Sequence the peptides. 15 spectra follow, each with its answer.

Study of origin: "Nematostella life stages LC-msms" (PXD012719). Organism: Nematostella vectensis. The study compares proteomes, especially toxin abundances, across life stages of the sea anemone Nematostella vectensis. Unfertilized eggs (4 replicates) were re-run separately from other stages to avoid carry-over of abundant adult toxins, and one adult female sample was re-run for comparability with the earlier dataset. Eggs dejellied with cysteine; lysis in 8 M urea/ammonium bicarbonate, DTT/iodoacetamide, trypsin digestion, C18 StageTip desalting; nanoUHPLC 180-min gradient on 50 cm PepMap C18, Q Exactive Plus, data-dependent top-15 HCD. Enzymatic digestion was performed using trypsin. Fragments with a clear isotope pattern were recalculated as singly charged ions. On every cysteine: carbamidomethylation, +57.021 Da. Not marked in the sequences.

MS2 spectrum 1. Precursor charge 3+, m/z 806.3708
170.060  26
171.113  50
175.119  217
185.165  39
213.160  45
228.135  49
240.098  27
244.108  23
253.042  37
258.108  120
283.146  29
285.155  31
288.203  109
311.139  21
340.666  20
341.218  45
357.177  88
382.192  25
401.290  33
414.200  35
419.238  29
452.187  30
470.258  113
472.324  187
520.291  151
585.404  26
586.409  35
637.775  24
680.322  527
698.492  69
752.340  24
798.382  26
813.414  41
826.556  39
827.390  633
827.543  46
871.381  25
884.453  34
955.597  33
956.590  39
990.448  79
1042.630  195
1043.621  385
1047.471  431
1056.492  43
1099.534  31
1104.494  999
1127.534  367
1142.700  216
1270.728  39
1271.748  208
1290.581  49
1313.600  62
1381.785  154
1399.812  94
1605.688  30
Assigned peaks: 175.119 is y1 +R | 288.203 is y2 +L | 419.238 is y3 +M | 520.291 is y4 +T | 680.322 is y5 +C | 340.666 is y5²⁺ | 827.390 is y6 +F | 414.200 is y6²⁺ | 990.448 is y7 +Y | 1047.471 is y8 +G | 1104.494 is y9 +G | 1290.581 is y10 +W | 871.381 is y15²⁺ | 171.113 is b2 +GL | 285.155 is b3 +N | 813.414 is b7 | 884.453 is b8 +A | 1056.492 is b10 +DG | 1127.534 is b11 +A | 1313.600 is b12 +W | 1099.534 is a11 | 228.135 is LN internal | 244.108 is WG internal | 283.146 is YF-CO internal | 311.139 is YF internal | 382.192 is MIH internal
Putative IDs:
1. GLNFMIHADGAWGGYFCTMLR | 0.99
Calculated mass: 2416.0915 Da; Precursor mass error: -0.4 ppm; Share of listed intensity explained: 62%; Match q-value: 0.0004; Order not fixed by the main ion series: G1-L2, F4-I6, D9-G10

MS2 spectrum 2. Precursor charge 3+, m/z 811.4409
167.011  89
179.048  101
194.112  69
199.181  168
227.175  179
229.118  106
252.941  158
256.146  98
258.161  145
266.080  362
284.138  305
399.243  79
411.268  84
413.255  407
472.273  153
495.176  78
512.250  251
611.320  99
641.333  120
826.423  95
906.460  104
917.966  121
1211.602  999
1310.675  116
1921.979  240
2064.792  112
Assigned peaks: 472.273 is y4 | 1211.602 is y10 | 1310.675 is y11 +V | 227.175 is b2 +LL | 413.255 is b3 +W | 199.181 is a2 | 229.118 is LD internal | 256.146 is PW-CO internal | 284.138 is PW internal | 512.250 is PWLD internal | 611.320 is PWLDV internal
Putative IDs:
1. LLWVPWLDVVPEYVHNPDLK | 0.90
Calculated mass: 2431.2940 Da; Precursor mass error: +2.8 ppm; Share of listed intensity explained: 60%; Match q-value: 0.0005; Protein: AAA+ ATPase domain-containing protein (NEMVEDRAFT_v1g245829, A7SK91); Location: 2265-2284; Order not fixed by the main ion series: V4-V9, P11-N16, P17-K20

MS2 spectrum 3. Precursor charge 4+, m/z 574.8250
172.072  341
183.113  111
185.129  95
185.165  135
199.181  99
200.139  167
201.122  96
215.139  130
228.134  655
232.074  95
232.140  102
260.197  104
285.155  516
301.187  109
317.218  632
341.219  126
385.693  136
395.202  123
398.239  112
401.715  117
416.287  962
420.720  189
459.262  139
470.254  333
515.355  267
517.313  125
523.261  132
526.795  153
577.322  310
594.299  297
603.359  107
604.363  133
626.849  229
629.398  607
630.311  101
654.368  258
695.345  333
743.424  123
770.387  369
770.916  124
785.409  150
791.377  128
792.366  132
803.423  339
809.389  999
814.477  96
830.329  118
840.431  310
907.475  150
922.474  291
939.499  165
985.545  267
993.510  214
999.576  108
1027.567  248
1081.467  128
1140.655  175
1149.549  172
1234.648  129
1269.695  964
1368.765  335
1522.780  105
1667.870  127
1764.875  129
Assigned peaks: 260.197 is y2 +LK | 317.218 is y3 +G | 416.287 is y4 +V | 515.355 is y5 +V | 629.398 is y6 +N | 814.477 is y8 +GQ | 172.072 is b2 +NG | 285.155 is b3 +L | 398.239 is b4 +L | 1027.567 is b9 | 1140.655 is b10 +I | 1269.695 is b11 +E | 1368.765 is b12 +V | 999.576 is a9
Putative IDs:
1. NGLLIEHHLIEVNGQNVVGLK | 0.99
Calculated mass: 2295.2699 Da; Precursor mass error: +0.4 ppm; Share of listed intensity explained: 36%; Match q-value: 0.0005; Protein: PDZ domain-containing protein (NEMVEDRAFT_v1g101975, A7S2D9); Location: 192-212; Order not fixed by the main ion series: N1-G2, I5-L9, G14-Q15, L20-K21

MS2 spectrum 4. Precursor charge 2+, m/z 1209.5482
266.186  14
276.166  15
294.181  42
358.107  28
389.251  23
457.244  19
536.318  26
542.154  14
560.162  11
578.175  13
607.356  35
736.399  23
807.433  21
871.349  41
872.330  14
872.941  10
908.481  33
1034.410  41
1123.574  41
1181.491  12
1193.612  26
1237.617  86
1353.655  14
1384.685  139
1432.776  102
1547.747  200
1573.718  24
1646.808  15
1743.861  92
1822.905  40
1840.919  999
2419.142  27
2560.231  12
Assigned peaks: 276.166 is y2 +TR | 389.251 is y3 +L | 536.318 is y4 +F | 607.356 is y5 +A | 736.399 is y6 +E | 807.433 is y7 +A | 908.481 is y8 +T | 1123.574 is y10 +SQ | 1237.617 is y11 +N | 1384.685 is y12 +F | 1547.747 is y13 +Y | 1646.808 is y14 +V | 1743.861 is y15 +P | 1840.919 is y16 +P | 578.175 is b5 | 871.349 is b8 +PPV | 1034.410 is b9 +Y | 1181.491 is b10 +F | 1822.905 is y16-H2O | 358.107 is b3-H2O | 560.162 is b5-H2O | 294.181 is PPV internal | 457.244 is PPVY internal
Putative IDs:
1. EMDSDPPVYFNSQTAEAFLTR | 0.99
Calculated mass: 2417.0845 Da; Precursor mass error: -1.1 ppm; Share of listed intensity explained: 89%; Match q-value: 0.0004; Order not fixed by the main ion series: E1-D5, S12-Q13, T20-R21

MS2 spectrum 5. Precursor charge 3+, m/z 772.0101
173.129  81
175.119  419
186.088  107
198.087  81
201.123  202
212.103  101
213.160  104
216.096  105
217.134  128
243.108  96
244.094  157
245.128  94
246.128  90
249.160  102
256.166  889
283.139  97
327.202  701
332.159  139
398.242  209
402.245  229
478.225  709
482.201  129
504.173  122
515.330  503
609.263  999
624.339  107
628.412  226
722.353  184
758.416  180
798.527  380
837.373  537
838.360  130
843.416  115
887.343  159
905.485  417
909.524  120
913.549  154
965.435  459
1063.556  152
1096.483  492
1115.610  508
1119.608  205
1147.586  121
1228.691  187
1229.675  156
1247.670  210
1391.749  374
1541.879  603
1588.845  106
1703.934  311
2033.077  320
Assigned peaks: 175.119 is y1 +R | 478.225 is y4 +SSE | 609.263 is y5 +M | 722.353 is y6 +I | 837.373 is y7 +D | 965.435 is y8 +Q | 1096.483 is y9 +M | 201.123 is b2 +VT | 173.129 is a2 | 332.159 is PFS internal
Putative IDs:
1. VTPFSYYCSIMQDIMSSER | 0.90
Calculated mass: 2313.0116 Da; Precursor mass error: -1.3 ppm; Share of listed intensity explained: 31%; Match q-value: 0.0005; Protein: Protein FAM91A1 (NEMVEDRAFT_v1g160479, A7RMC1); Location: 97-115; Order not fixed by the main ion series: V1-T2, P3-I10, S16-E18

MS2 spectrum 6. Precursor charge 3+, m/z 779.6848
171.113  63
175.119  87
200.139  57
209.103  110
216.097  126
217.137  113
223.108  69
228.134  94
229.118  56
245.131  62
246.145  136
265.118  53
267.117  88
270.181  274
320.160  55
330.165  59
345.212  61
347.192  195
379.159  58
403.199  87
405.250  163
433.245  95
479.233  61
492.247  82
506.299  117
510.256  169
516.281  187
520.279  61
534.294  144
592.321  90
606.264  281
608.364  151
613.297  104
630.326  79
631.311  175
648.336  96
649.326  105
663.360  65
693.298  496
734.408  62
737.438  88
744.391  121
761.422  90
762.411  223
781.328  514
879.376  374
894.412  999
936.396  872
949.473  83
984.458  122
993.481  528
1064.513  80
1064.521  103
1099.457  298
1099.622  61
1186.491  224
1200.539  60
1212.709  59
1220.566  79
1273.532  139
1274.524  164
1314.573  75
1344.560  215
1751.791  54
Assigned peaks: 175.119 is y1 +R | 606.264 is y5 | 693.298 is y6 +S | 879.376 is y7 +W | 936.396 is y8 +G | 1099.457 is y9 +Y | 1186.491 is y10 +S | 1273.532 is y11 +S | 1344.560 is y12 +A | 781.328 is b7 | 894.412 is b8 +L | 993.481 is b9 +V | 1064.521 is b10 +A | 1220.566 is b12-H2O | 171.113 is VA internal
Putative IDs:
1. LHDSPCALVASSYGWSGNMER | 0.99
Calculated mass: 2336.0314 Da; Precursor mass error: +0.5 ppm; Share of listed intensity explained: 51%; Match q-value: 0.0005; Protein: Histidine kinase/HSP90-like ATPase domain-containing protein (NEMVEDRAFT_v1g181671, A7RT97); Location: 657-677; Order not fixed by the main ion series: L1-A7, G17-E20

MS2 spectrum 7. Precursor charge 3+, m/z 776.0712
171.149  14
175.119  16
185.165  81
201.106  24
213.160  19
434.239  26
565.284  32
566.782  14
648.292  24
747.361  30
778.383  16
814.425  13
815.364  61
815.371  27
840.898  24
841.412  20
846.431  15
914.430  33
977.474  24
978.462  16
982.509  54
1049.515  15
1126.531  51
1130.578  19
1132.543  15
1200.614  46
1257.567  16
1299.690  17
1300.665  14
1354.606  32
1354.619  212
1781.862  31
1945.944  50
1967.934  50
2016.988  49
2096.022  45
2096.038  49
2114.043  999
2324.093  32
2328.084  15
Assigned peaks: 434.239 is y3 +TWK | 815.371 is y6 +HED | 914.430 is y7 +V | 1132.543 is y9 +FA | 566.782 is y9²⁺ | 1945.944 is y17 | 2016.988 is y18 +A | 2114.043 is y19 +P | 213.160 is b2 +LV | 2096.038 is y19-H2O | 185.165 is a2
Putative IDs:
1. LVPATGRPFSPAFAVHEDTWK | 0.90
Calculated mass: 2325.1906 Da; Precursor mass error: +0.5 ppm; Share of listed intensity explained: 58%; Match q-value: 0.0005; Protein: Hcy-binding domain-containing protein (NEMVEDRAFT_v1g178461, A7RIN5); Location: 348-368; Order not fixed by the main ion series: L1-V2, T5-A12, F13-A14, H16-D18, T19-K21

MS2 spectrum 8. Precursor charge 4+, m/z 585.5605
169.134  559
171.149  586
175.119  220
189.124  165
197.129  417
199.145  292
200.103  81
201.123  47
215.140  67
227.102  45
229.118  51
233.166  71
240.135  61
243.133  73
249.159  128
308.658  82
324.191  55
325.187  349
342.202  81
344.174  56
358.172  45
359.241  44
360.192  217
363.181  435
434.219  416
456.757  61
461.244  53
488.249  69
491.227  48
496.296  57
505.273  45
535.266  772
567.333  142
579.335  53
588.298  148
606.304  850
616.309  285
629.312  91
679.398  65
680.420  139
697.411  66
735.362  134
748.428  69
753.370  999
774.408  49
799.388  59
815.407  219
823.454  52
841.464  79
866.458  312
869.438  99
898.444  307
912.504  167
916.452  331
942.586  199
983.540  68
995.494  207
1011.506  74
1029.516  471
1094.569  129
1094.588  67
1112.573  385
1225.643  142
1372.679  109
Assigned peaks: 175.119 is y1 +R | 363.181 is y3 +GM | 434.219 is y4 +A | 535.266 is y5 +T | 606.304 is y6 +A | 753.370 is y7 +F | 866.458 is y8 +L | 1029.516 is y9 +Y | 1225.643 is y11 +PV | 199.145 is b2 +VV | 588.298 is y6-H2O | 735.362 is y7-H2O | 1011.506 is y9-H2O | 171.149 is a2 | 169.134 is VP-CO internal | 197.129 is VP internal | 200.103 is QA internal | 325.187 is PVQ internal | 360.192 is PVY internal | 488.249 is PVQY internal | 491.227 is QYQA internal | 616.309 is PVQYQ internal
Putative IDs:
1. VVPVQYQAQTPVYLFATAGMR | 0.99
Calculated mass: 2338.2144 Da; Precursor mass error: -0.6 ppm; Share of listed intensity explained: 64%; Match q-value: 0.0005; Protein: Uncharacterized protein (NEMVEDRAFT_v1g236715, A7RX67); Location: 98-118; Order not fixed by the main ion series: P3-T10, P11-V12, G19-M20

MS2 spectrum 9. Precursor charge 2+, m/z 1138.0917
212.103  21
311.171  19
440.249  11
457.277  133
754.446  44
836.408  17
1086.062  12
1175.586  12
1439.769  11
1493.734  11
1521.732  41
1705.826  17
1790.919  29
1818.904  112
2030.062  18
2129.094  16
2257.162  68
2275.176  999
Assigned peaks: 457.277 is y4 | 754.446 is y7 +PSL | 1439.769 is y14 | 836.408 is b7 | 1175.586 is b10 +PIE | 1521.732 is b14 | 1705.826 is b16 +PS | 1818.904 is b17 +L | 2129.094 is b20 +PNV | 440.249 is y4-NH3 | 1493.734 is a14 | 1790.919 is a17 | 2275.176 is prec | 311.171 is PNV internal
Putative IDs:
1. NMYTVARPIETSSAPSLPNVK | 0.90
Calculated mass: 2274.1678 Da; Precursor mass error: +0.5 ppm; Share of listed intensity explained: 93%; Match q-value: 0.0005; Protein: Protein OSCP1 (NEMVEDRAFT_v1g129196, A7SRX4); Location: 249-269; Order not fixed by the main ion series: N1-R7, P8-E10, T11-A14, P15-S16, P18-V20

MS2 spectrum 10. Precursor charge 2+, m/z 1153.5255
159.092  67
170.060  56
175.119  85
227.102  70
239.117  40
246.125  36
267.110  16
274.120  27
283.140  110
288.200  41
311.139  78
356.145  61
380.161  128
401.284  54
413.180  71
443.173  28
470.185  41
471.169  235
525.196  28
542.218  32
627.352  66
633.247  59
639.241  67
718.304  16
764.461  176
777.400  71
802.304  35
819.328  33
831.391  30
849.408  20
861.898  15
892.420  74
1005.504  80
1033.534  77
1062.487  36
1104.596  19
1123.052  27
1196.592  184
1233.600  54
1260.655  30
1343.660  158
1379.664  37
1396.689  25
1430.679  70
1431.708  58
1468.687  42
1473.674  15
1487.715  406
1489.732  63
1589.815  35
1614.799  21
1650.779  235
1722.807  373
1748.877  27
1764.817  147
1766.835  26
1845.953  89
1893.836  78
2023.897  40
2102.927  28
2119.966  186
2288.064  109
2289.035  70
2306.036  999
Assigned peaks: 777.400 is y7 | 892.420 is y8 +D | 1005.504 is y9 +I | 1104.596 is y10 +V | 1233.600 is y11 +E | 1396.689 is y12 +Y | 1722.807 is y15 +PDN | 861.898 is y15²⁺ | 311.139 is b2 +FY | 471.169 is b3 +C | 1379.664 is y12-NH3 | 283.140 is a2 | 443.173 is a3 | 2306.036 is prec | 718.304 is PDNYEV internal
Putative IDs:
1. FYCLPDNYEVIDSSLDDIK | 0.99
Calculated mass: 2305.0460 Da; Precursor mass error: -4.2 ppm; Share of listed intensity explained: 38%; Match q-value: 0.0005; Protein: Ubiquitin carboxyl-terminal hydrolase 39 (NEMVEDRAFT_v1g93567, A7RU34); Location: 83-101; Order not fixed by the main ion series: F1-Y2, P5-N7, S13-K19

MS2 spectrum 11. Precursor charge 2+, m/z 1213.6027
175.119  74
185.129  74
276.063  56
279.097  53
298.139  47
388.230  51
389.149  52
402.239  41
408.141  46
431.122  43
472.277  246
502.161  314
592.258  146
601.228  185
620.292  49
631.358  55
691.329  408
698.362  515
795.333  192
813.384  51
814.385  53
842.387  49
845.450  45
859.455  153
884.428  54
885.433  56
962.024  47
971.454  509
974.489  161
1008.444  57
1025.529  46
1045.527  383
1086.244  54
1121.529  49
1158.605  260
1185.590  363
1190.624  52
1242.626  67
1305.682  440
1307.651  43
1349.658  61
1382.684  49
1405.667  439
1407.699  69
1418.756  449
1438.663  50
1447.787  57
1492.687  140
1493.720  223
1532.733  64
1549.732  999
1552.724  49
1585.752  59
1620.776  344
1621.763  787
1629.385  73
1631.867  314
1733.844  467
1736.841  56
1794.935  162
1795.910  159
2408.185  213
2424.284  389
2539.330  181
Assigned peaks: 175.119 is y1 +R | 402.239 is y4 +GLG | 631.358 is y6 +QT | 859.455 is y8 +EV | 974.489 is y9 +D | 1045.527 is y10 +A | 1158.605 is y11 +I | 1305.682 is y12 +F | 1418.756 is y13 +L | 1631.867 is y15 +NV | 1794.935 is y16 +Y | 962.024 is y17²⁺ +K | 389.149 is b3 +DLC | 795.333 is b6 +DKY | 1008.444 is b8 +NV | 1121.529 is b9 +L | 1549.732 is b13-H2O
Putative IDs:
1. DLCDKYNVLFIADEVQTGLGR | 0.99
Calculated mass: 2425.1948 Da; Precursor mass error: -1.6 ppm; Share of listed intensity explained: 34%; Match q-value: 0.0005; Protein: Ornithine aminotransferase (NEMVEDRAFT_v1g159041, A7RIC3); Location: 242-262; Order not fixed by the main ion series: D1-C3, N7-V8, E14-V15, Q16-T17, G18-G20

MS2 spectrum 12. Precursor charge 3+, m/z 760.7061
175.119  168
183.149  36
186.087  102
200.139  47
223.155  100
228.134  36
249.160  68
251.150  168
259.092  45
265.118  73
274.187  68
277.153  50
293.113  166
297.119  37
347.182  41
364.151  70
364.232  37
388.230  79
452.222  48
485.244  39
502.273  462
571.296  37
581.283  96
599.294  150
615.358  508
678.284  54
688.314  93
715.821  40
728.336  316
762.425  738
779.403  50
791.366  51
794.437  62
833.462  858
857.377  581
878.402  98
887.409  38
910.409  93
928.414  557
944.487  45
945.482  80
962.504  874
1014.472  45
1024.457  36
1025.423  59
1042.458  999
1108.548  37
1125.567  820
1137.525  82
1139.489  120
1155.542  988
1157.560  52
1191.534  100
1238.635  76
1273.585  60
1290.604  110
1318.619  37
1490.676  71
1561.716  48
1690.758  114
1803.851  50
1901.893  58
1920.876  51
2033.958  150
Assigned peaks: 175.119 is y1 +R | 274.187 is y2 +V | 388.230 is y3 +N | 502.273 is y4 +N | 615.358 is y5 +L | 762.425 is y6 +F | 833.462 is y7 +A | 962.504 is y8 +E | 1125.567 is y9 +Y | 251.150 is b2 +HI | 452.222 is b4 +NS | 599.294 is b5 +F | 728.336 is b6 +E | 857.377 is b7 +E | 928.414 is b8 +A | 1042.458 is b9 +N | 1155.542 is b10 +L | 485.244 is y4-NH3 | 944.487 is y8-H2O | 945.482 is y8-NH3 | 1108.548 is y9-NH3 | 347.182 is b3-H2O | 581.283 is b5-H2O | 910.409 is b8-H2O | 1025.423 is b9-NH3 | 1137.525 is b10-H2O | 223.155 is a2 | 571.296 is a5 | 186.087 is AN internal | 200.139 is IN-CO internal | 228.134 is IN internal | 249.160 is LY-CO internal | 259.092 is EE internal | 265.118 is YE-CO internal | 277.153 is LY internal | 293.113 is YE internal | 364.151 is SFE internal
Putative IDs:
1. HINSFEEANLYEAFLNNVR | 0.99
Calculated mass: 2279.0971 Da; Precursor mass error: -0.3 ppm; Share of listed intensity explained: 85%; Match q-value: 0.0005; Protein: RNA helicase (NEMVEDRAFT_v1g782, A7T8H9); Location: 220-238; Order not fixed by the main ion series: H1-I2, N3-S4

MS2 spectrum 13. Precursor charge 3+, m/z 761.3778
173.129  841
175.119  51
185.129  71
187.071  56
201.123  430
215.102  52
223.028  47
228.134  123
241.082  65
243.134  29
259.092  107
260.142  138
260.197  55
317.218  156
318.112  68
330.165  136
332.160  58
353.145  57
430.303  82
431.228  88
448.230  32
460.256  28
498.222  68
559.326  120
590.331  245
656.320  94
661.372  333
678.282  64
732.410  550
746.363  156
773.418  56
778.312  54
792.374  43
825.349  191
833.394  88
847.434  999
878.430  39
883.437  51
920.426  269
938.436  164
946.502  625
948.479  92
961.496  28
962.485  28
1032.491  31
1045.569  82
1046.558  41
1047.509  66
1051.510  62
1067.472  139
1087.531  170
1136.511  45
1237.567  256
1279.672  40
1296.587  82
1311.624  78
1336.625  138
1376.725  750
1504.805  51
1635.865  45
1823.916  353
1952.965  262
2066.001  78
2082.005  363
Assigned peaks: 260.197 is y2 +LK | 317.218 is y3 +G | 430.303 is y4 +I | 590.331 is y5 +C | 661.372 is y6 +A | 732.410 is y7 +A | 847.434 is y8 +D | 946.502 is y9 +V | 1045.569 is y10 +V | 1279.672 is y12 +SF | 1376.725 is y13 +P | 1504.805 is y14 +K | 1635.865 is y15 +M | 1823.916 is y17 +GM | 1952.965 is y18 +E | 2082.005 is y19 +E | 201.123 is b2 +SL | 330.165 is b3 +E | 778.312 is b7 | 1237.567 is b11 | 1336.625 is b12 +V | 1032.491 is y19-H2O²⁺ | 498.222 is b5-H2O | 173.129 is a2 | 187.071 is EG internal | 215.102 is VD internal | 241.082 is EE-H2O internal | 243.134 is LE internal | 259.092 is EE internal | 260.142 is MK internal | 318.112 is EGM internal | 332.160 is PSF internal | 431.228 is PSFV internal | 460.256 is KPSF internal
Putative IDs:
1. SLEEGMMKPSFVVDAACIGLK | 0.99
Calculated mass: 2281.1156 Da; Precursor mass error: -1.8 ppm; Share of listed intensity explained: 74%; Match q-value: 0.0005; Protein: Acyl-CoA synthetase short-chain family member 3, mitochondrial (NEMVEDRAFT_v1g158601, A7RH51); Location: 564-584; Order not fixed by the main ion series: S1-L2, G5-M6, S10-F11, L20-K21

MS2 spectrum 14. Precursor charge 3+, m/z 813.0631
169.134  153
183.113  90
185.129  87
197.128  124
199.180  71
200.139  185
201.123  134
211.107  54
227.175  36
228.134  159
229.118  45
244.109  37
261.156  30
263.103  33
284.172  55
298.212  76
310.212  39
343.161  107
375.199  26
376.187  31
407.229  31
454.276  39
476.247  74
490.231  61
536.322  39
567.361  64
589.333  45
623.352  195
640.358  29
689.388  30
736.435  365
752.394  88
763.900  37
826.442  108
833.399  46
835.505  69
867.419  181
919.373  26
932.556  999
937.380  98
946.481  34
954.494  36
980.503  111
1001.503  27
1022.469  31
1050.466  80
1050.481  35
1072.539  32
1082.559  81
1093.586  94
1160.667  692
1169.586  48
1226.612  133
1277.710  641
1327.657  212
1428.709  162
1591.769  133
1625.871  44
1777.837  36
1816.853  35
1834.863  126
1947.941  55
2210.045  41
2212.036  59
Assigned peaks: 284.172 is y2 +HK | 454.276 is y4 +GI | 567.361 is y5 +L | 826.442 is y8 +GSD | 954.494 is y9 +Q | 1082.559 is y11 +GA | 1169.586 is y12 +S | 1226.612 is y13 +G | 1327.657 is y14 +T | 1428.709 is y15 +T | 1591.769 is y16 +Y | 1777.837 is y17 +W | 1834.863 is y18 +G | 1947.941 is y19 +L | 2210.045 is y21 +DF | 228.134 is b2 +NL | 343.161 is b3 +D | 490.231 is b4 +F | 752.394 is y7-NH3 | 1816.853 is y18-H2O | 211.107 is b2-NH3 | 200.139 is a2 | 376.187 is LDF internal
Putative IDs:
1. NLDFLGWYTTGSGAQGSDLGIHK | 0.99
Calculated mass: 2436.1710 Da; Precursor mass error: -1.4 ppm; Share of listed intensity explained: 29%; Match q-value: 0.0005; Protein: COP9 signalosome complex subunit 6 (NEMVEDRAFT_v1g122914, A7SLN0); Location: 106-128; Order not fixed by the main ion series: N1-L2, G13-A14, G16-D18, G20-I21, H22-K23

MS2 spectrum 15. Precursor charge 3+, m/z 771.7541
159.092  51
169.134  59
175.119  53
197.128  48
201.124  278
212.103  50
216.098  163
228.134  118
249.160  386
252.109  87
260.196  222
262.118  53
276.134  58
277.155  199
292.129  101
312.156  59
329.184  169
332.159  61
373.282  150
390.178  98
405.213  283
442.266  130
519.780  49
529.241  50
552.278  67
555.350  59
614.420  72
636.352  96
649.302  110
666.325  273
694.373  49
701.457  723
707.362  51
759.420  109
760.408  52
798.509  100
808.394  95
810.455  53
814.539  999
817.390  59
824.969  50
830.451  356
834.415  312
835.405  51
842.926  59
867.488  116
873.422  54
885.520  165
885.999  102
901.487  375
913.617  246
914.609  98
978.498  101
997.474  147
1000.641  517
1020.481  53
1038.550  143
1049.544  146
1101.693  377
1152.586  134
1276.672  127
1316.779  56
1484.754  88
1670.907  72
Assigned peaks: 260.196 is y2 +LK | 373.282 is y3 +L | 614.420 is y5 +QI | 701.457 is y6 +S | 814.539 is y7 +I | 913.617 is y8 +V | 1000.641 is y9 +S | 1101.693 is y10 +T | 1316.779 is y12 +SQ | 277.155 is b2 +LY | 405.213 is b3 +Q | 552.278 is b4 +F | 666.325 is b5 +N | 834.415 is b7 +PA | 997.474 is b8 +Y | 649.302 is b5-NH3 | 817.390 is b7-NH3 | 249.160 is a2 | 201.124 is IS internal | 212.103 is NP internal | 216.098 is SQ internal | 262.118 is FN internal | 276.134 is QF internal | 292.129 is YQ internal | 329.184 is ISQ internal | 332.159 is PAY internal | 390.178 is QFN internal | 442.266 is ISQI internal
Putative IDs:
1. LYQFNPAYSQTSVISQILLK | 0.99
Calculated mass: 2312.2416 Da; Precursor mass error: -0.5 ppm; Share of listed intensity explained: 64%; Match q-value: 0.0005; Order not fixed by the main ion series: L1-Y2, P6-A7, S9-Q10, Q16-I17, L19-K20